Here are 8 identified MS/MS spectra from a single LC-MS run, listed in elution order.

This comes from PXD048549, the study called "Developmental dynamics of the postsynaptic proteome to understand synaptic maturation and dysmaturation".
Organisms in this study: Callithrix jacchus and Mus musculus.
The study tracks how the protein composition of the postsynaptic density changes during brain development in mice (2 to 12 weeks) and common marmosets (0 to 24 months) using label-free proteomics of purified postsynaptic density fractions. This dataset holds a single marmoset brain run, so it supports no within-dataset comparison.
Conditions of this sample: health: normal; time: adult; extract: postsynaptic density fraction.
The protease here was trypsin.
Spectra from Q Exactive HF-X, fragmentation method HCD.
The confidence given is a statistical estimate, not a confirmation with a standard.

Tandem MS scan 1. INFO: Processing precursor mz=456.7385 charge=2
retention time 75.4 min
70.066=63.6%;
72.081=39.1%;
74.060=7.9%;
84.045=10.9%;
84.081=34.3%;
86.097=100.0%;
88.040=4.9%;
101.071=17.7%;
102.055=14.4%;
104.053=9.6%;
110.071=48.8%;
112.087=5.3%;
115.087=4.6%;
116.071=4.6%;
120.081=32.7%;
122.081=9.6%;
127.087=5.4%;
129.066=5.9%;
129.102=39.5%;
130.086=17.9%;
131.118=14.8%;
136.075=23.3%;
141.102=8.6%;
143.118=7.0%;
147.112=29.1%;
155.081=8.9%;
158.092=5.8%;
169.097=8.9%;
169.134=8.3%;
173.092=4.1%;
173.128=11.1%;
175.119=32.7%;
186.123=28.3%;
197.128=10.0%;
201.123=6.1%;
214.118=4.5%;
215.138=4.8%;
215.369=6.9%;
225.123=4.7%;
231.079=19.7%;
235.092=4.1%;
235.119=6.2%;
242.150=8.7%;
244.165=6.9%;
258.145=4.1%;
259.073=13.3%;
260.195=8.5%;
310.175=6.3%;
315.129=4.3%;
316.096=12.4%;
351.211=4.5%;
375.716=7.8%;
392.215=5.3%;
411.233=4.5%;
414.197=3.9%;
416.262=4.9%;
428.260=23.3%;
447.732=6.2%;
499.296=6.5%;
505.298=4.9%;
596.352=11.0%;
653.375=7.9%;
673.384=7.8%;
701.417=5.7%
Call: HPFDGALR (confidence 0.90)
Theoretical neutral mass: 911.4613 Da | Precursor mass error: +1.2 ppm | Order not fixed by the main ion series: H1-P2, F3-D4, G5-L7
Fragment matches:
70.066=63.6% = immonium P;
72.081=39.1% = unknown;
74.060=7.9% = unknown;
84.045=10.9% = unknown;
84.081=34.3% = unknown;
86.097=100.0% = immonium L/I;
88.040=4.9% = immonium D;
101.071=17.7% = unknown;
102.055=14.4% = unknown;
104.053=9.6% = unknown;
110.071=48.8% = immonium H;
112.087=5.3% = immonium R-17;
115.087=4.6% = unknown;
116.071=4.6% = unknown;
120.081=32.7% = immonium F;
122.081=9.6% = unknown;
127.087=5.4% = unknown;
129.066=5.9% = unknown;
129.102=39.5% = unknown;
130.086=17.9% = unknown;
131.118=14.8% = unknown;
136.075=23.3% = unknown;
141.102=8.6% = unknown;
143.118=7.0% = unknown;
147.112=29.1% = unknown;
155.081=8.9% = unknown;
158.092=5.8% = y1-17;
169.097=8.9% = unknown;
169.134=8.3% = unknown;
173.092=4.1% = unknown;
173.128=11.1% = unknown;
175.119=32.7% = y1;
186.123=28.3% = unknown;
197.128=10.0% = unknown;
201.123=6.1% = unknown;
214.118=4.5% = unknown;
215.138=4.8% = unknown;
215.369=6.9% = unknown;
225.123=4.7% = unknown;
231.079=19.7% = unknown;
235.092=4.1% = unknown;
235.119=6.2% = b2;
242.150=8.7% = int(GAL);
244.165=6.9% = unknown;
258.145=4.1% = unknown;
259.073=13.3% = unknown;
260.195=8.5% = unknown;
310.175=6.3% = unknown;
315.129=4.3% = unknown;
316.096=12.4% = unknown;
351.211=4.5% = unknown;
375.716=7.8% = unknown;
392.215=5.3% = unknown;
411.233=4.5% = unknown;
414.197=3.9% = unknown;
416.262=4.9% = y4;
428.260=23.3% = unknown;
447.732=6.2% = precursor-18^2+;
499.296=6.5% = unknown;
505.298=4.9% = unknown;
596.352=11.0% = unknown;
653.375=7.9% = unknown;
673.384=7.8% = unknown;
701.417=5.7% = unknown

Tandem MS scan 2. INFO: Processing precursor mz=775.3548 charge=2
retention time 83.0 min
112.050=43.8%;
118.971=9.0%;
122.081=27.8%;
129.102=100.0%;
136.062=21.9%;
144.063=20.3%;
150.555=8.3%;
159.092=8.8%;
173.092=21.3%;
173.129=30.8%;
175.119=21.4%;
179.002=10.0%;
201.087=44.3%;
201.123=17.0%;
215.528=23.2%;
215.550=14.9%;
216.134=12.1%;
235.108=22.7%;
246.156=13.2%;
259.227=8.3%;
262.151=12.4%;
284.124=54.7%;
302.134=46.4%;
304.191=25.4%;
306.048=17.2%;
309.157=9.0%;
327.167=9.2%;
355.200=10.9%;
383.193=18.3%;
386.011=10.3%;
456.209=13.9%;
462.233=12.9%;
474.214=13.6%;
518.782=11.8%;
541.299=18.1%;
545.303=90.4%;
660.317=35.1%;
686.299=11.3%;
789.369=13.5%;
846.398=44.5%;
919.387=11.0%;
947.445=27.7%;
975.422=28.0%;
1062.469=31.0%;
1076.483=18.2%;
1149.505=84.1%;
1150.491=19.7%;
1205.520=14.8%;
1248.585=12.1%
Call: AETVSSGEEDPVSSR (confidence 0.95) or AETVSSEGEDPVSSR (confidence 0.05)
The order of two neighbouring residues is in doubt.
Theoretical neutral mass: 1548.6904 Da | Precursor mass error: +3.0 ppm | Order not fixed by the main ion series: A1-E2, S6-E8, E9-D10, P11-S13
Fragment matches, assuming the first:
112.050=43.8% = unknown;
118.971=9.0% = unknown;
122.081=27.8% = unknown;
129.102=100.0% = unknown;
136.062=21.9% = unknown;
144.063=20.3% = unknown;
150.555=8.3% = unknown;
159.092=8.8% = unknown;
173.092=21.3% = a2;
173.129=30.8% = unknown;
175.119=21.4% = y1;
179.002=10.0% = unknown;
201.087=44.3% = b2;
201.123=17.0% = unknown;
215.528=23.2% = unknown;
215.550=14.9% = unknown;
216.134=12.1% = unknown;
235.108=22.7% = unknown;
246.156=13.2% = unknown;
259.227=8.3% = unknown;
262.151=12.4% = y2;
284.124=54.7% = b3-18;
302.134=46.4% = b3;
304.191=25.4% = unknown;
306.048=17.2% = unknown;
309.157=9.0% = unknown;
327.167=9.2% = unknown;
355.200=10.9% = unknown;
383.193=18.3% = b4-18;
386.011=10.3% = unknown;
456.209=13.9% = unknown;
462.233=12.9% = unknown;
474.214=13.6% = unknown;
518.782=11.8% = unknown;
541.299=18.1% = unknown;
545.303=90.4% = y5;
660.317=35.1% = unknown;
686.299=11.3% = unknown;
789.369=13.5% = y7;
846.398=44.5% = unknown;
919.387=11.0% = unknown;
947.445=27.7% = unknown;
975.422=28.0% = unknown;
1062.469=31.0% = y10;
1076.483=18.2% = unknown;
1149.505=84.1% = y11;
1150.491=19.7% = unknown;
1205.520=14.8% = unknown;
1248.585=12.1% = y12

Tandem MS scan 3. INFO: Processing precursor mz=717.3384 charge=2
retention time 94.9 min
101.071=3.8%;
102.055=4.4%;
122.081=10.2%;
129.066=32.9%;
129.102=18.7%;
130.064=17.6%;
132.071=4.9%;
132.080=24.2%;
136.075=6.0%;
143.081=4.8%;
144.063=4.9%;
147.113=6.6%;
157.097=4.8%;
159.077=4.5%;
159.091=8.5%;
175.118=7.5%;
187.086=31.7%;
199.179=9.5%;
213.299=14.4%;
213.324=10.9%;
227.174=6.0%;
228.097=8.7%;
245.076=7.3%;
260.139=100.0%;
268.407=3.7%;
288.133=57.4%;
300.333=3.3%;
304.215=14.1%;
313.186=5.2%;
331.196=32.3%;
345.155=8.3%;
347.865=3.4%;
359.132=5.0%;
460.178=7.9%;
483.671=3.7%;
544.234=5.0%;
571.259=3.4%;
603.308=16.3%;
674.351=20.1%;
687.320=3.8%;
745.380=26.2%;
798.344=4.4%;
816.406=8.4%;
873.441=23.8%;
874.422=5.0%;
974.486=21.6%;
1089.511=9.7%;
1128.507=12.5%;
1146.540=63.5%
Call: TWGDTGAAAGGGTPSK (confidence 0.99)
Theoretical neutral mass: 1432.6583 Da | Precursor mass error: +2.8 ppm | Order not fixed by the main ion series: T1-W2, G10-T13, P14-S15
Fragment matches:
101.071=3.8% = int(GA-28);
102.055=4.4% = unknown;
122.081=10.2% = unknown;
129.066=32.9% = int(GA);
129.102=18.7% = y1-18;
130.064=17.6% = unknown;
132.071=4.9% = unknown;
132.080=24.2% = unknown;
136.075=6.0% = unknown;
143.081=4.8% = int(AA);
144.063=4.9% = unknown;
147.113=6.6% = y1;
157.097=4.8% = unknown;
159.077=4.5% = int(TG);
159.091=8.5% = immonium W;
175.118=7.5% = unknown;
187.086=31.7% = unknown;
199.179=9.5% = unknown;
213.299=14.4% = unknown;
213.324=10.9% = unknown;
227.174=6.0% = unknown;
228.097=8.7% = unknown;
245.076=7.3% = unknown;
260.139=100.0% = a2;
268.407=3.7% = unknown;
288.133=57.4% = b2;
300.333=3.3% = unknown;
304.215=14.1% = unknown;
313.186=5.2% = y3-18;
331.196=32.3% = y3;
345.155=8.3% = b3;
347.865=3.4% = unknown;
359.132=5.0% = int(WGD);
460.178=7.9% = b4;
483.671=3.7% = unknown;
544.234=5.0% = unknown;
571.259=3.4% = unknown;
603.308=16.3% = y7;
674.351=20.1% = y8;
687.320=3.8% = unknown;
745.380=26.2% = y9;
798.344=4.4% = unknown;
816.406=8.4% = y10;
873.441=23.8% = y11;
874.422=5.0% = unknown;
974.486=21.6% = y12;
1089.511=9.7% = y13;
1128.507=12.5% = unknown;
1146.540=63.5% = y14

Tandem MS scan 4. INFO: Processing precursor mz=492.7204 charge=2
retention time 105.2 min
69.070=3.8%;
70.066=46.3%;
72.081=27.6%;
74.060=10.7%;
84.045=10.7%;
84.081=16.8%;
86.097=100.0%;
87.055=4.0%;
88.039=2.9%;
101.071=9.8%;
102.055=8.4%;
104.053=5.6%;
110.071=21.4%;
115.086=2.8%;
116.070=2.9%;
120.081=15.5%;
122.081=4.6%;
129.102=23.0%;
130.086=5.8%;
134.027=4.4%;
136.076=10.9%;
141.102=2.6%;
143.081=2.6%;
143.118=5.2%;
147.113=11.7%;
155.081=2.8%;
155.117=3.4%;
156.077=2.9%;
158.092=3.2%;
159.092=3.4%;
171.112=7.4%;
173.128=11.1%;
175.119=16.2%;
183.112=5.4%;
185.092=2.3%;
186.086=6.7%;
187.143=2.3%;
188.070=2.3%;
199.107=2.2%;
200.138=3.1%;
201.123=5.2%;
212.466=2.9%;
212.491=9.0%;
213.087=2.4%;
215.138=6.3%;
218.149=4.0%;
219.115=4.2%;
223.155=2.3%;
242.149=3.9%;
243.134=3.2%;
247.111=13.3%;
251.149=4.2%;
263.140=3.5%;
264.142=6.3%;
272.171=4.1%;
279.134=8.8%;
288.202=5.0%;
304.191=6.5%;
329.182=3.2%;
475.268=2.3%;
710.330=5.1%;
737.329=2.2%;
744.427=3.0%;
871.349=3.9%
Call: IC(cm)SFEEAK (confidence 0.95)
Theoretical neutral mass: 983.4270 Da | Precursor mass error: -0.8 ppm | Order not fixed by the main ion series: S3-E6
Fragment matches:
69.070=3.8% = unknown;
70.066=46.3% = unknown;
72.081=27.6% = unknown;
74.060=10.7% = unknown;
84.045=10.7% = immonium E-18;
84.081=16.8% = immonium K-17;
86.097=100.0% = immonium L/I;
87.055=4.0% = unknown;
88.039=2.9% = unknown;
101.071=9.8% = unknown;
102.055=8.4% = immonium E;
104.053=5.6% = unknown;
110.071=21.4% = unknown;
115.086=2.8% = unknown;
116.070=2.9% = unknown;
120.081=15.5% = immonium F;
122.081=4.6% = unknown;
129.102=23.0% = y1-18;
130.086=5.8% = y1-17;
134.027=4.4% = unknown;
136.076=10.9% = unknown;
141.102=2.6% = unknown;
143.081=2.6% = unknown;
143.118=5.2% = unknown;
147.113=11.7% = y1;
155.081=2.8% = unknown;
155.117=3.4% = unknown;
156.077=2.9% = unknown;
158.092=3.2% = unknown;
159.092=3.4% = unknown;
171.112=7.4% = unknown;
173.128=11.1% = unknown;
175.119=16.2% = unknown;
183.112=5.4% = unknown;
185.092=2.3% = unknown;
186.086=6.7% = unknown;
187.143=2.3% = unknown;
188.070=2.3% = unknown;
199.107=2.2% = unknown;
200.138=3.1% = y2-18;
201.123=5.2% = y2-17;
212.466=2.9% = unknown;
212.491=9.0% = unknown;
213.087=2.4% = unknown;
215.138=6.3% = unknown;
218.149=4.0% = y2;
219.115=4.2% = unknown;
223.155=2.3% = unknown;
242.149=3.9% = unknown;
243.134=3.2% = unknown;
247.111=13.3% = a2;
251.149=4.2% = unknown;
263.140=3.5% = unknown;
264.142=6.3% = unknown;
272.171=4.1% = unknown;
279.134=8.8% = unknown;
288.202=5.0% = unknown;
304.191=6.5% = unknown;
329.182=3.2% = y3-18;
475.268=2.3% = unknown;
710.330=5.1% = y6;
737.329=2.2% = unknown;
744.427=3.0% = unknown;
871.349=3.9% = y7

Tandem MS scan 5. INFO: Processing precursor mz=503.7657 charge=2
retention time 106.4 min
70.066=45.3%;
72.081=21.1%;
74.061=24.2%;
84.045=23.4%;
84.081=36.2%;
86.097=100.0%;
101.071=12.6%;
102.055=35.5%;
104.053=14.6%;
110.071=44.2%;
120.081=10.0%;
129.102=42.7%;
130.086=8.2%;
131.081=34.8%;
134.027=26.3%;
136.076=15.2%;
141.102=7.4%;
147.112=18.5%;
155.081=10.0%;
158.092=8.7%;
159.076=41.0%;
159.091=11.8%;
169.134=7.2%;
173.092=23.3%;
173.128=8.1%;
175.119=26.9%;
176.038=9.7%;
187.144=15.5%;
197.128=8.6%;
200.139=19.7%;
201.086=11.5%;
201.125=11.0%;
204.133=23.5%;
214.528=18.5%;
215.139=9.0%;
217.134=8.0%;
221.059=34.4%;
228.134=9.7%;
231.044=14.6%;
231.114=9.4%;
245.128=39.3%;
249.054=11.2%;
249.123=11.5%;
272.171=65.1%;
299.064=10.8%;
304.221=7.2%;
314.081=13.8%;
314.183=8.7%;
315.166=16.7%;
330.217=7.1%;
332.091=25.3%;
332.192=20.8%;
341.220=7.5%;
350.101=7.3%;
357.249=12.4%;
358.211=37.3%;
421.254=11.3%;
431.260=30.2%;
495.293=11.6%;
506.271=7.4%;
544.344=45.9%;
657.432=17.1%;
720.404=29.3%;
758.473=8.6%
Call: C(cm)STILVQGK (confidence 0.99)
Theoretical neutral mass: 1005.5165 Da | Precursor mass error: +0.4 ppm | Order not fixed by the main ion series: C1-S2
Fragment matches:
70.066=45.3% = unknown;
72.081=21.1% = immonium V;
74.061=24.2% = immonium T;
84.045=23.4% = immonium Q-17;
84.081=36.2% = immonium K-17;
86.097=100.0% = immonium L/I;
101.071=12.6% = immonium Q;
102.055=35.5% = unknown;
104.053=14.6% = unknown;
110.071=44.2% = unknown;
120.081=10.0% = unknown;
129.102=42.7% = y1-18;
130.086=8.2% = y1-17;
131.081=34.8% = unknown;
134.027=26.3% = a1;
136.076=15.2% = unknown;
141.102=7.4% = unknown;
147.112=18.5% = y1;
155.081=10.0% = unknown;
158.092=8.7% = unknown;
159.076=41.0% = unknown;
159.091=11.8% = unknown;
169.134=7.2% = unknown;
173.092=23.3% = unknown;
173.128=8.1% = unknown;
175.119=26.9% = unknown;
176.038=9.7% = unknown;
187.144=15.5% = unknown;
197.128=8.6% = unknown;
200.139=19.7% = unknown;
201.086=11.5% = unknown;
201.125=11.0% = unknown;
204.133=23.5% = y2;
214.528=18.5% = unknown;
215.139=9.0% = unknown;
217.134=8.0% = unknown;
221.059=34.4% = a2;
228.134=9.7% = unknown;
231.044=14.6% = b2-18;
231.114=9.4% = unknown;
245.128=39.3% = unknown;
249.054=11.2% = b2;
249.123=11.5% = unknown;
272.171=65.1% = unknown;
299.064=10.8% = unknown;
304.221=7.2% = unknown;
314.081=13.8% = unknown;
314.183=8.7% = y3-18;
315.166=16.7% = y3-17;
330.217=7.1% = unknown;
332.091=25.3% = b3-18;
332.192=20.8% = y3;
341.220=7.5% = unknown;
350.101=7.3% = b3;
357.249=12.4% = unknown;
358.211=37.3% = unknown;
421.254=11.3% = unknown;
431.260=30.2% = y4;
495.293=11.6% = unknown;
506.271=7.4% = unknown;
544.344=45.9% = y5;
657.432=17.1% = y6;
720.404=29.3% = unknown;
758.473=8.6% = y7

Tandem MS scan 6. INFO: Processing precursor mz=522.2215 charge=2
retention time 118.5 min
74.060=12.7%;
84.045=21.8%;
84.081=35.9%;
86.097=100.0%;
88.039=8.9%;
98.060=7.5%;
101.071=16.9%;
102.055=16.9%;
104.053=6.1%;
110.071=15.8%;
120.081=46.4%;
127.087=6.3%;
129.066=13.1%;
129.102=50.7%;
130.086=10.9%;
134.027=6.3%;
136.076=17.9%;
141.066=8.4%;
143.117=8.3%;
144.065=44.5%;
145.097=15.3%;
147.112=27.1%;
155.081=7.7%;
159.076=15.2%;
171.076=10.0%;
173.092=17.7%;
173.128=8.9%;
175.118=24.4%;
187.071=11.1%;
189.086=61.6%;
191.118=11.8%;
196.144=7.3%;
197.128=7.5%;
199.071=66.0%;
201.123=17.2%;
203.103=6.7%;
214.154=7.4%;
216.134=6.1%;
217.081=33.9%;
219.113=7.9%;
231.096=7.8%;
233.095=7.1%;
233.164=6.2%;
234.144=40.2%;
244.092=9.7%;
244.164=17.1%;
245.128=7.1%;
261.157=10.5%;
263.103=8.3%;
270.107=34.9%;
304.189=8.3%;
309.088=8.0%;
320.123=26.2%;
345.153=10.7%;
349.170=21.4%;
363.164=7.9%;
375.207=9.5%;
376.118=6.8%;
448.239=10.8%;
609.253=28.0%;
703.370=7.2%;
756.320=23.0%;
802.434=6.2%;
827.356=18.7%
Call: DTAFC(cm)VDSK (confidence 0.99)
Theoretical neutral mass: 1042.4277 Da | Precursor mass error: +0.7 ppm | Order not fixed by the main ion series: D1-T2
Fragment matches:
74.060=12.7% = immonium T;
84.045=21.8% = unknown;
84.081=35.9% = immonium K-17;
86.097=100.0% = unknown;
88.039=8.9% = a1;
98.060=7.5% = unknown;
101.071=16.9% = unknown;
102.055=16.9% = unknown;
104.053=6.1% = unknown;
110.071=15.8% = unknown;
120.081=46.4% = immonium F;
127.087=6.3% = unknown;
129.066=13.1% = unknown;
129.102=50.7% = y1-18;
130.086=10.9% = y1-17;
134.027=6.3% = unknown;
136.076=17.9% = unknown;
141.066=8.4% = unknown;
143.117=8.3% = unknown;
144.065=44.5% = unknown;
145.097=15.3% = unknown;
147.112=27.1% = y1;
155.081=7.7% = unknown;
159.076=15.2% = unknown;
171.076=10.0% = unknown;
173.092=17.7% = unknown;
173.128=8.9% = unknown;
175.118=24.4% = unknown;
187.071=11.1% = unknown;
189.086=61.6% = a2;
191.118=11.8% = unknown;
196.144=7.3% = unknown;
197.128=7.5% = unknown;
199.071=66.0% = b2-18;
201.123=17.2% = unknown;
203.103=6.7% = unknown;
214.154=7.4% = unknown;
216.134=6.1% = y2-18;
217.081=33.9% = b2;
219.113=7.9% = unknown;
231.096=7.8% = unknown;
233.095=7.1% = unknown;
233.164=6.2% = unknown;
234.144=40.2% = y2;
244.092=9.7% = unknown;
244.164=17.1% = unknown;
245.128=7.1% = unknown;
261.157=10.5% = unknown;
263.103=8.3% = unknown;
270.107=34.9% = b3-18;
304.189=8.3% = unknown;
309.088=8.0% = unknown;
320.123=26.2% = unknown;
345.153=10.7% = unknown;
349.170=21.4% = y3;
363.164=7.9% = unknown;
375.207=9.5% = unknown;
376.118=6.8% = int(C(cm)VD);
448.239=10.8% = y4;
609.253=28.0% = y5;
703.370=7.2% = unknown;
756.320=23.0% = y6;
802.434=6.2% = unknown;
827.356=18.7% = y7

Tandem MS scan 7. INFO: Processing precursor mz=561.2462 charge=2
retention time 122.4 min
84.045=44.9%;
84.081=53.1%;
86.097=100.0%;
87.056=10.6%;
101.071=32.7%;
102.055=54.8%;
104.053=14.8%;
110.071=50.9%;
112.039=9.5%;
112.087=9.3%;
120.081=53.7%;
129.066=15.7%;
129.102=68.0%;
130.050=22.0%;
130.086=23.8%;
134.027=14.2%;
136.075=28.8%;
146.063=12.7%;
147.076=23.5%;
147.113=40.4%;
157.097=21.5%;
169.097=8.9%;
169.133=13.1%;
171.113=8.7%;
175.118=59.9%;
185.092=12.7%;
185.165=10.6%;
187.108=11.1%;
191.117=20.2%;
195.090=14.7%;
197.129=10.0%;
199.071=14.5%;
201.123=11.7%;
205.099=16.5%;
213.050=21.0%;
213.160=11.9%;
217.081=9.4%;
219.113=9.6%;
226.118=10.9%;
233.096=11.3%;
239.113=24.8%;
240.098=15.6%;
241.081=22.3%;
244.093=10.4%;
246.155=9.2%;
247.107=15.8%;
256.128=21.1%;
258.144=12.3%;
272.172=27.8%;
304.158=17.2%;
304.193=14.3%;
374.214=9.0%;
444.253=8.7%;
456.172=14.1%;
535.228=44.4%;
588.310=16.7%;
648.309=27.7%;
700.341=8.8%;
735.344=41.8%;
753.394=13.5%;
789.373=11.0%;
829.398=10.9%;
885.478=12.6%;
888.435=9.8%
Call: (ac)-SEQSIC(cm)QAR (confidence 0.99)
Theoretical neutral mass: 1120.4819 Da | Precursor mass error: -3.6 ppm | Order not fixed by the main ion series: E2-Q3
Fragment matches:
84.045=44.9% = immonium E-18;
84.081=53.1% = unknown;
86.097=100.0% = immonium L/I;
87.056=10.6% = unknown;
101.071=32.7% = immonium Q;
102.055=54.8% = a1;
104.053=14.8% = unknown;
110.071=50.9% = unknown;
112.039=9.5% = unknown;
112.087=9.3% = immonium R-17;
120.081=53.7% = unknown;
129.066=15.7% = unknown;
129.102=68.0% = unknown;
130.050=22.0% = b1;
130.086=23.8% = unknown;
134.027=14.2% = unknown;
136.075=28.8% = unknown;
146.063=12.7% = unknown;
147.076=23.5% = unknown;
147.113=40.4% = unknown;
157.097=21.5% = unknown;
169.097=8.9% = unknown;
169.133=13.1% = unknown;
171.113=8.7% = unknown;
175.118=59.9% = y1;
185.092=12.7% = unknown;
185.165=10.6% = unknown;
187.108=11.1% = unknown;
191.117=20.2% = unknown;
195.090=14.7% = unknown;
197.129=10.0% = unknown;
199.071=14.5% = unknown;
201.123=11.7% = unknown;
205.099=16.5% = unknown;
213.050=21.0% = unknown;
213.160=11.9% = unknown;
217.081=9.4% = unknown;
219.113=9.6% = unknown;
226.118=10.9% = unknown;
233.096=11.3% = unknown;
239.113=24.8% = unknown;
240.098=15.6% = unknown;
241.081=22.3% = b2-18;
244.093=10.4% = unknown;
246.155=9.2% = y2;
247.107=15.8% = unknown;
256.128=21.1% = unknown;
258.144=12.3% = unknown;
272.172=27.8% = unknown;
304.158=17.2% = unknown;
304.193=14.3% = unknown;
374.214=9.0% = y3;
444.253=8.7% = unknown;
456.172=14.1% = b4-18;
535.228=44.4% = y4;
588.310=16.7% = unknown;
648.309=27.7% = y5;
700.341=8.8% = unknown;
735.344=41.8% = y6;
753.394=13.5% = unknown;
789.373=11.0% = unknown;
829.398=10.9% = unknown;
885.478=12.6% = unknown;
888.435=9.8% = unknown

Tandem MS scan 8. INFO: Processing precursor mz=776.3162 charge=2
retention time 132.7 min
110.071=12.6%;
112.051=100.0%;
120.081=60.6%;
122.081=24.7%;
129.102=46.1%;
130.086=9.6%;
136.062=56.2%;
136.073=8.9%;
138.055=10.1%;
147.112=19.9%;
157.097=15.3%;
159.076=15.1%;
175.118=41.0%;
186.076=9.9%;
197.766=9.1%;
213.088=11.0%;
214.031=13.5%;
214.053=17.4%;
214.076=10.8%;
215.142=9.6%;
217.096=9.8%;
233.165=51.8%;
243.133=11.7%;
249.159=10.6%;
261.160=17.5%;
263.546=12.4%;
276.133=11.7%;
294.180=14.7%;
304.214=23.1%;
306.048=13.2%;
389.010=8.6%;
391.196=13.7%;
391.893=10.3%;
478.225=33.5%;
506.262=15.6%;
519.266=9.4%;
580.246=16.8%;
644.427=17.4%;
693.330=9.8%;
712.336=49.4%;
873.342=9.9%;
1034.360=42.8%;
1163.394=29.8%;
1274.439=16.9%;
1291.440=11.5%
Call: LFQEC(cm)C(cm)PHSTDR (confidence 0.99)
Theoretical neutral mass: 1550.6130 Da | Precursor mass error: +3.1 ppm | Order not fixed by the main ion series: L1-F2, P7-H8, T10-D11
Fragment matches:
110.071=12.6% = immonium H;
112.051=100.0% = unknown;
120.081=60.6% = immonium F;
122.081=24.7% = unknown;
129.102=46.1% = unknown;
130.086=9.6% = unknown;
136.062=56.2% = unknown;
136.073=8.9% = unknown;
138.055=10.1% = unknown;
147.112=19.9% = unknown;
157.097=15.3% = unknown;
159.076=15.1% = unknown;
175.118=41.0% = y1;
186.076=9.9% = unknown;
197.766=9.1% = unknown;
213.088=11.0% = unknown;
214.031=13.5% = unknown;
214.053=17.4% = unknown;
214.076=10.8% = unknown;
215.142=9.6% = unknown;
217.096=9.8% = unknown;
233.165=51.8% = a2;
243.133=11.7% = unknown;
249.159=10.6% = unknown;
261.160=17.5% = b2;
263.546=12.4% = unknown;
276.133=11.7% = unknown;
294.180=14.7% = unknown;
304.214=23.1% = unknown;
306.048=13.2% = unknown;
389.010=8.6% = unknown;
391.196=13.7% = y3;
391.893=10.3% = unknown;
478.225=33.5% = y4;
506.262=15.6% = unknown;
519.266=9.4% = unknown;
580.246=16.8% = unknown;
644.427=17.4% = unknown;
693.330=9.8% = unknown;
712.336=49.4% = y6;
873.342=9.9% = y7;
1034.360=42.8% = y8;
1163.394=29.8% = y9;
1274.439=16.9% = y10-17;
1291.440=11.5% = unknown